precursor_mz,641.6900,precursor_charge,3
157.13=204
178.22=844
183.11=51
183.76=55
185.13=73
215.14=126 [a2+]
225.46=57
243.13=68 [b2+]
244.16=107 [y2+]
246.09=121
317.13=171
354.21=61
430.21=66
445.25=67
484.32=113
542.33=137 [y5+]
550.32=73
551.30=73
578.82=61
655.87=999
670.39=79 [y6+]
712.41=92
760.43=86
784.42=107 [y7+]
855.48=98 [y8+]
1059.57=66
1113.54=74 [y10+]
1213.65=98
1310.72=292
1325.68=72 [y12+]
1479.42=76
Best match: ELIK(+114.04)VLEEANQAINPK, very likely, 90%
Theoretical neutral mass: 1922.0473 Da
Error: +0.5 ppm
Bonds covered: 8 of 15
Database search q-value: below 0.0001
Organism: Homo sapiens
Observed mass: 1922.048 Da

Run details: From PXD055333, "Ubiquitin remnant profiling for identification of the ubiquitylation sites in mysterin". The sample was prepared from Homo sapiens. Sample details: strain: HEK293T; material: cells; genotype: mysterin RING finger mutant (H4014N) overexpression; extract: K-ε-GG ubiquitin remnant peptide enrichment. Digestion was done with trypsin. The instrument in this experiment was Orbitrap Fusion Lumos; ions were fragmented by HCD.